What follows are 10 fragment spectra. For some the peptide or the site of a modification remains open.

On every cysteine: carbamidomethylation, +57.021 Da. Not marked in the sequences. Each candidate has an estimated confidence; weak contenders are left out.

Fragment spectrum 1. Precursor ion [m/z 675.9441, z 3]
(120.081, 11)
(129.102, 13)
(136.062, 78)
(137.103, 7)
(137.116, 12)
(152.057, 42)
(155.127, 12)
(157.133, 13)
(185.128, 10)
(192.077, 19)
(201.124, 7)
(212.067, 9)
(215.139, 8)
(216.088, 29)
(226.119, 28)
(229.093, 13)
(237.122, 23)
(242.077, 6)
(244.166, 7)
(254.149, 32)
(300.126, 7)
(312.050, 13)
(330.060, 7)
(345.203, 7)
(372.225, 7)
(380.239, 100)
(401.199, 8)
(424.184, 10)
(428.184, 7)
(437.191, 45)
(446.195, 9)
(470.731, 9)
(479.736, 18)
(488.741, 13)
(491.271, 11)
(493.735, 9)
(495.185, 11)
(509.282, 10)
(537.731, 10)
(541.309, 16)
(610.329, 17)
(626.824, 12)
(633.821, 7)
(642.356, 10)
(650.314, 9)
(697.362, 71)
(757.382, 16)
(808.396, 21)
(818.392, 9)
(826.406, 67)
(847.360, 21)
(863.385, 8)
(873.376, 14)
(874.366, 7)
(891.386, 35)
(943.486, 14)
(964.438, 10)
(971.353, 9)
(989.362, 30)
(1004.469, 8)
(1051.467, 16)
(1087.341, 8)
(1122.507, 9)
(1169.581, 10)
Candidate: SR[Label:13C(6)15N(4)]PTS[Phospho]EGS[Phospho]DIESTEPQK[Label:13C(6)15N(2)] (confidence 0.70); else SR[Label:13C(6)15N(4)]PT[Phospho]SEGS[Phospho]DIESTEPQK[Label:13C(6)15N(2)] (confidence 0.25)
Peak labels (top candidate): 155.127 = y1, 380.239 = y3, 509.282 = y4, 610.329 = y5, 697.362 = y6, 826.406 = y7, 254.149 = b2, 1087.341 = b9, 137.116 = y1-H2O, 491.271 = y4-H2O, 808.396 = y7-H2O, 237.122 = b2-NH3, 650.314 = b6-H3PO4, 989.362 = b9-H3PO4, 495.185 = b9-H3PO4++

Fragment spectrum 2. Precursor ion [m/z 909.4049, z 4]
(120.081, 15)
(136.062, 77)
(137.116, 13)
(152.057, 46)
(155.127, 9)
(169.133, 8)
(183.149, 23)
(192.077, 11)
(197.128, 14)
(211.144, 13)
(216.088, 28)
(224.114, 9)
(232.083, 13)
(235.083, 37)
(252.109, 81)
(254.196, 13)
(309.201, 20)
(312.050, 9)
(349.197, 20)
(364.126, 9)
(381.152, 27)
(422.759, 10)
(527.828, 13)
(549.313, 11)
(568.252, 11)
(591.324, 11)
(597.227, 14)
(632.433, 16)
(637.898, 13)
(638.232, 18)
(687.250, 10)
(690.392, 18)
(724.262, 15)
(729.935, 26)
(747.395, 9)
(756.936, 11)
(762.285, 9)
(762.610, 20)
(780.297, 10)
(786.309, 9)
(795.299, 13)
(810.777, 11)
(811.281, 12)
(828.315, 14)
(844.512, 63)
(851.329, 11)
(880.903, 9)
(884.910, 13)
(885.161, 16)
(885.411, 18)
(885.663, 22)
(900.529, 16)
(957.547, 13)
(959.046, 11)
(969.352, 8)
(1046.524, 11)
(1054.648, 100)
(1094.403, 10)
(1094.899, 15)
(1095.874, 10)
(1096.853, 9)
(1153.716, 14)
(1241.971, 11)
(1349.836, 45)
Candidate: no reliable match

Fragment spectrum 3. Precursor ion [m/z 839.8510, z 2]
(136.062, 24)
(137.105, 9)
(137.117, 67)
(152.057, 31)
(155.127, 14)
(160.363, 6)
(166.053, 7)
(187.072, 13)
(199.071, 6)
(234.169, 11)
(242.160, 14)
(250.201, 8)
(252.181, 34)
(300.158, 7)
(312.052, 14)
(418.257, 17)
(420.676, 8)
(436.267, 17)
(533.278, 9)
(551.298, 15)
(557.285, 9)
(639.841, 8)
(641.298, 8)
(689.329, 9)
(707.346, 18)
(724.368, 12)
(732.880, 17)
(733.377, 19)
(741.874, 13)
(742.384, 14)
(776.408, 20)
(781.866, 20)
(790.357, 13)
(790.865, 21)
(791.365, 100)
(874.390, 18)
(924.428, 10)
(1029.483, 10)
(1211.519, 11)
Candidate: GEIK[Label:13C(6)15N(2)]DSS[Phospho]PSSS[Phospho]PSPK[Label:13C(6)15N(2)] (confidence 0.50); else GEIK[Label:13C(6)15N(2)]DSS[Phospho]PSSSPS[Phospho]PK[Label:13C(6)15N(2)] (confidence 0.20); else GEIK[Label:13C(6)15N(2)]DS[Phospho]SPSSS[Phospho]PSPK[Label:13C(6)15N(2)] (confidence 0.10); else GEIK[Label:13C(6)15N(2)]DSS[Phospho]PSS[Phospho]SPSPK[Label:13C(6)15N(2)] (confidence 0.10)
Peak labels (top candidate): 155.127 = y1, 252.181 = y2, 874.390 = y8, 187.072 = b2, 300.158 = b3, 436.267 = b4, 551.298 = b5, 137.117 = y1-H2O, 234.169 = y2-H2O, 776.408 = y8-H3PO4, 641.298 = y12-H3PO4++, 418.257 = b4-H2O, 707.346 = b7-H3PO4, 790.865 = prec-H3PO4++

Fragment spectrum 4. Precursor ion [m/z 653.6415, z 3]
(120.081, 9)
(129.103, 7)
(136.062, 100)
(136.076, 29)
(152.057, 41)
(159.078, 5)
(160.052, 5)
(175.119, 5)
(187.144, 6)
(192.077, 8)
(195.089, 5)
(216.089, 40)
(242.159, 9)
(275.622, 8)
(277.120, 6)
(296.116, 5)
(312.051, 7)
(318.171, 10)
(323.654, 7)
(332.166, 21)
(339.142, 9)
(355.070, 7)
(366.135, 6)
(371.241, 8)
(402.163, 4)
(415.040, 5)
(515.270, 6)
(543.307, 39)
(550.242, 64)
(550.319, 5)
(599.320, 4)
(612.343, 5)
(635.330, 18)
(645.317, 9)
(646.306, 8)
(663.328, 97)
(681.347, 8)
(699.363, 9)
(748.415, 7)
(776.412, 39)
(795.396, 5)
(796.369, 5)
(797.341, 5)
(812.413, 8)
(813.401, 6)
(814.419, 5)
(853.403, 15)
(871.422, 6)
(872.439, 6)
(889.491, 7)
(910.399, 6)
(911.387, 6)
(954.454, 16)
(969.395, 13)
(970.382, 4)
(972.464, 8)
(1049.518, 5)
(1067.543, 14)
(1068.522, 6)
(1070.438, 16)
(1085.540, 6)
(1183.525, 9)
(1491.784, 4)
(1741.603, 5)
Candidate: HGSGPNIILTGDSS[Phospho]PGFSK[Label:13C(6)15N(2)] (confidence 0.85); else HGSGPNIILTGDS[Phospho]SPGFSK[Label:13C(6)15N(2)] (confidence 0.10)
Peak labels (top candidate): 242.159 = y2, 543.307 = y5, 797.341 = y7, 969.395 = y9, 1070.438 = y10, 1183.525 = y11, 195.089 = b2, 339.142 = b4, 550.242 = b6, 275.622 = b6++, 663.328 = b7, 332.166 = b7++, 776.412 = b8, 889.491 = b9, 699.363 = y7-H3PO4, 871.422 = y9-H3PO4, 972.464 = y10-H3PO4, 1085.540 = y11-H3PO4, 645.317 = b7-H2O, 646.306 = b7-NH3, 323.654 = b7-NH3++, 635.330 = a7, 748.415 = a8, 159.078 = int TG, 120.081 = imm. F, 872.439 = y9-H3PO4 13C, 970.382 = y9 13C

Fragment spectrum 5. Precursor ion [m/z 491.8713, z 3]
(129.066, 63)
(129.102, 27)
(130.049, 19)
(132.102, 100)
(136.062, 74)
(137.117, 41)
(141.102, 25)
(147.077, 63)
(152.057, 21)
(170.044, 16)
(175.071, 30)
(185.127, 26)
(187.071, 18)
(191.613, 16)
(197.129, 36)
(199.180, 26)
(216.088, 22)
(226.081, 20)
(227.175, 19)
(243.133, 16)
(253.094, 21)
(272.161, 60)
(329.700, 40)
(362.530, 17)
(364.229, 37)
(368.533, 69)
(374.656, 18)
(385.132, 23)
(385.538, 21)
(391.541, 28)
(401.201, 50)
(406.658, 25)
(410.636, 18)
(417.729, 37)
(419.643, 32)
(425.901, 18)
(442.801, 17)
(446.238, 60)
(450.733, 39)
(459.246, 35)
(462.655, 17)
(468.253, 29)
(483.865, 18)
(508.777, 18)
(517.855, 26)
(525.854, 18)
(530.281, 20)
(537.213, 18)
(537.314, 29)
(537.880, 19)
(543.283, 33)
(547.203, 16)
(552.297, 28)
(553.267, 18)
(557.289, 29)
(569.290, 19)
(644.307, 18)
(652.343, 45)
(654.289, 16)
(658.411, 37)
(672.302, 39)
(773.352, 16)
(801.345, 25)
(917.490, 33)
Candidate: SSS[Phospho]VTS[Phospho]IDK[Label:13C(6)15N(2)]ESR[Label:13C(6)15N(4)] (confidence 0.70); else S[Phospho]SSVTS[Phospho]IDK[Label:13C(6)15N(2)]ESR[Label:13C(6)15N(4)] (confidence 0.10); else SS[Phospho]SVTS[Phospho]IDK[Label:13C(6)15N(2)]ESR[Label:13C(6)15N(4)] (confidence 0.10)
Peak labels (top candidate): 185.127 = y1, 272.161 = y2, 401.201 = y3, 537.314 = y4, 652.343 = y5, 175.071 = b2, 537.213 = b9++, 417.729 = y7-H3PO4++, 468.253 = y8-H3PO4++, 147.077 = a2

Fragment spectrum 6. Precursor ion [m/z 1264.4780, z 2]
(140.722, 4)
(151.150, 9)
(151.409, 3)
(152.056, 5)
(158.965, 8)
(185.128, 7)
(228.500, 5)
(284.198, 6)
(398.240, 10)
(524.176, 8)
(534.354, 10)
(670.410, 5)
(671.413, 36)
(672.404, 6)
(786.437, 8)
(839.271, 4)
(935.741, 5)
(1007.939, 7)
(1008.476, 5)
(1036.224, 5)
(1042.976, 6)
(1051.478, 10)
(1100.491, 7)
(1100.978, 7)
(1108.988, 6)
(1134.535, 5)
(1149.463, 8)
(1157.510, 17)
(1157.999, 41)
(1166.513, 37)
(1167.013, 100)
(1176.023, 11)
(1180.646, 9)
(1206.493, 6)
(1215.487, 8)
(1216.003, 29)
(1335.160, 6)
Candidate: DDSHS[Phospho]AEDS[Phospho]EDEK[Label:13C(6)15N(2)]EDHK[Label:13C(6)15N(2)]NVR[Label:13C(6)15N(4)] (confidence 0.55); else DDS[Phospho]HSAEDS[Phospho]EDEK[Label:13C(6)15N(2)]EDHK[Label:13C(6)15N(2)]NVR[Label:13C(6)15N(4)] (confidence 0.35); else DDS[Phospho]HS[Phospho]AEDSEDEK[Label:13C(6)15N(2)]EDHK[Label:13C(6)15N(2)]NVR[Label:13C(6)15N(4)] (confidence 0.10)
Peak labels (top candidate): 185.128 = y1, 284.198 = y2, 398.240 = y3, 534.354 = y4, 671.413 = y5, 786.437 = y6, 1180.646 = y9, 1149.463 = y18++, 1100.491 = y18-H3PO4++, 1157.999 = y19-H3PO4++, 524.176 = b5-H3PO4, 839.271 = b8-H3PO4, 1215.487 = prec-H3PO4++, 672.404 = y5 13C, 1100.978 = y18-H3PO4++ 13C

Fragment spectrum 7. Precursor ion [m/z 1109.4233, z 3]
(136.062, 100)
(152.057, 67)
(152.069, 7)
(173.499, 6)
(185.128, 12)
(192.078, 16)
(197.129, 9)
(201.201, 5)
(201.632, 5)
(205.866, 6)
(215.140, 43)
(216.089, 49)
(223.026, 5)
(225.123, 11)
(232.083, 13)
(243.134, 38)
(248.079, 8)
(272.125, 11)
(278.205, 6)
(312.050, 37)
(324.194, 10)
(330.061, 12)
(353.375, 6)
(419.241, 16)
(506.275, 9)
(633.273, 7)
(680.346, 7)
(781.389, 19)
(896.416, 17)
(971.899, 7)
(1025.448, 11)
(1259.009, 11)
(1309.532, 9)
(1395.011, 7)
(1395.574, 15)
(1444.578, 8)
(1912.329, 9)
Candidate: no reliable match

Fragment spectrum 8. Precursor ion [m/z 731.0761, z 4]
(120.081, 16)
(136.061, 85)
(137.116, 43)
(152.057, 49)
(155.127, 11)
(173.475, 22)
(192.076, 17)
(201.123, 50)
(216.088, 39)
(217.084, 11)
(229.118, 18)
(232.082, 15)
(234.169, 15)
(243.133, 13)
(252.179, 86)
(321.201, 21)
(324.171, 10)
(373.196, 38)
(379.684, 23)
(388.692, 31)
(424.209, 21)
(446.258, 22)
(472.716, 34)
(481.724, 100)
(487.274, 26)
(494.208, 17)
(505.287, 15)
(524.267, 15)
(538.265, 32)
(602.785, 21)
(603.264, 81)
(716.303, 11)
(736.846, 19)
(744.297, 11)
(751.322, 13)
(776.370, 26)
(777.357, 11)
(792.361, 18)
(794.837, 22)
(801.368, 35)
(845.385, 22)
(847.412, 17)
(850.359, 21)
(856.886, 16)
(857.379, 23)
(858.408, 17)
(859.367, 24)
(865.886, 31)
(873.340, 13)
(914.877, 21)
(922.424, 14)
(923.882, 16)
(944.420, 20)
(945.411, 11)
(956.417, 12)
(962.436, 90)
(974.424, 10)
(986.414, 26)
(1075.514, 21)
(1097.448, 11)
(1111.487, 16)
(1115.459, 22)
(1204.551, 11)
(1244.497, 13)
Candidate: K[Label:13C(6)15N(2)]TAHNSEADLEESFNEHELEPSS[Phospho]PK[Label:13C(6)15N(2)] (confidence 0.95)
Peak labels: 155.127 = y1, 252.179 = y2, 603.264 = y5, 845.385 = y7, 974.424 = y8, 1111.487 = y9, 751.322 = y12++, 794.837 = y13++, 859.367 = y14++, 923.882 = y15++, 446.258 = b4, 324.171 = b6++, 776.370 = b7, 388.692 = b7++, 847.412 = b8, 424.209 = b8++, 962.436 = b9, 481.724 = b9++, 1075.514 = b10, 538.265 = b10++, 1204.551 = b11, 602.785 = b11++, 137.116 = y1-H2O, 234.169 = y2-H2O, 321.201 = y3-H3PO4, 505.287 = y5-H3PO4, 956.417 = y8-H2O, 850.359 = y14-H2O++, 914.877 = y15-H2O++, 379.684 = b7-H2O++, 944.420 = b9-H2O, 945.411 = b9-NH3, 472.716 = b9-H2O++, 201.123 = int DL-CO, 217.084 = int SE, 229.118 = int DL, 243.133 = int LE, 120.081 = imm. F

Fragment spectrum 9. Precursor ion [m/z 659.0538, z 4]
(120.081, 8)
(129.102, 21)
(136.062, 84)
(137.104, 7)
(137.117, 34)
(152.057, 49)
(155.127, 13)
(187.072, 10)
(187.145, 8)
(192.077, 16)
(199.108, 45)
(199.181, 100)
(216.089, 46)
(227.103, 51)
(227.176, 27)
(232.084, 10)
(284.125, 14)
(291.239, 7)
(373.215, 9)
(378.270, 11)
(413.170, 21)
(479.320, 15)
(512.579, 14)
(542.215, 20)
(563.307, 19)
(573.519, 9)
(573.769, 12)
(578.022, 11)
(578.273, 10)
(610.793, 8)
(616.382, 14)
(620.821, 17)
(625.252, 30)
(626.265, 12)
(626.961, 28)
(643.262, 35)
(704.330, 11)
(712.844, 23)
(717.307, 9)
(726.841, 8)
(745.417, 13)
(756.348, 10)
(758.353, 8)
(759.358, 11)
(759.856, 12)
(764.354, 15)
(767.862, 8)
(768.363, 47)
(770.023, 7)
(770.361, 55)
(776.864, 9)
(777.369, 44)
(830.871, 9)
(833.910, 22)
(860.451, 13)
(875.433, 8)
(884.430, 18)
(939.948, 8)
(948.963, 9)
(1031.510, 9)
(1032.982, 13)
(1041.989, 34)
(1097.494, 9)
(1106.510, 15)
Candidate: LLPEGEETLES[Phospho]DDEK[Label:13C(6)15N(2)]DEHTSK[Label:13C(6)15N(2)]K[Label:13C(6)15N(2)] (confidence 0.99)
Peak labels: 155.127 = y1, 291.239 = y2, 378.270 = y3, 479.320 = y4, 616.382 = y5, 745.417 = y6, 373.215 = y6++, 860.451 = y7, 563.307 = y9++, 620.821 = y10++, 227.176 = b2, 137.117 = y1-H2O, 712.844 = y12-H3PO4++, 777.369 = y13-H3PO4++, 833.910 = y14-H3PO4++, 884.430 = y15-H3PO4++, 948.963 = y16-H3PO4++, 1041.989 = y18-H3PO4++, 1106.510 = y19-H3PO4++, 199.181 = a2, 284.125 = int PEG, 413.170 = int PEGE, 542.215 = int PEGEE, 643.262 = int PEGEET

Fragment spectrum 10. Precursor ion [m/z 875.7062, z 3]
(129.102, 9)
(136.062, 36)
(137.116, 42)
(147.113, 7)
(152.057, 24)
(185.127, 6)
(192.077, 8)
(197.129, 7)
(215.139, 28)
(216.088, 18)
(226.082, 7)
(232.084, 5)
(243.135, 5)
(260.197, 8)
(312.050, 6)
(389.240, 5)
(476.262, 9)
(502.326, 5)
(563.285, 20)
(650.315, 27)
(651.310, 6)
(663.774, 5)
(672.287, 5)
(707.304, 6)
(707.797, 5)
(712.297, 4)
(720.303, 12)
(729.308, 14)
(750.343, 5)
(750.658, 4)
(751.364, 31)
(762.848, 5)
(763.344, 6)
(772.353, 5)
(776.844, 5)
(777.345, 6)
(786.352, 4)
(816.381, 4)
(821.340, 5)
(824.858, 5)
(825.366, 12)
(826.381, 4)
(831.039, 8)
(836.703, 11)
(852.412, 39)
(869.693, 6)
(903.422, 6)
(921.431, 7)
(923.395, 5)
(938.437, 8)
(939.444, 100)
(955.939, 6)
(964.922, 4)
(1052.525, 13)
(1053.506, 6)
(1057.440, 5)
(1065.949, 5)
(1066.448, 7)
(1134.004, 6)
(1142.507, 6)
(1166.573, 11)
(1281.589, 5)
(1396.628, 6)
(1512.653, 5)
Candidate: EIK[Label:13C(6)15N(2)]DSTS[Phospho]QHDDDNISTTSGFSSR[Label:13C(6)15N(4)] (confidence 0.75); else EIK[Label:13C(6)15N(2)]DS[Phospho]TSQHDDDNISTTSGFSSR[Label:13C(6)15N(4)] (confidence 0.20); else EIK[Label:13C(6)15N(2)]DST[Phospho]SQHDDDNISTTSGFSSR[Label:13C(6)15N(4)] (confidence 0.05)
Peak labels (top candidate): 185.127 = y1, 563.285 = y5, 650.315 = y6, 751.364 = y7, 852.412 = y8, 939.444 = y9, 1052.525 = y10, 1166.573 = y11, 1281.589 = y12, 1396.628 = y13, 824.858 = y15++, 243.135 = b2, 921.431 = y9-H2O, 923.395 = y17-H3PO4++, 1057.440 = y19-H2O++, 476.262 = b4-H2O, 215.139 = a2, 651.310 = y6 13C

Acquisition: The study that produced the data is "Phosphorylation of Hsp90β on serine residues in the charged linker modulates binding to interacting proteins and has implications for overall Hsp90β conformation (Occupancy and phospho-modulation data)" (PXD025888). The analysed material came from Homo sapiens. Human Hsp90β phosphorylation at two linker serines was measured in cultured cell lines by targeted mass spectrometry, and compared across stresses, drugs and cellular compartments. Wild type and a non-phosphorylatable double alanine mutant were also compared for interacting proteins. Instrument of acquisition: Orbitrap Fusion.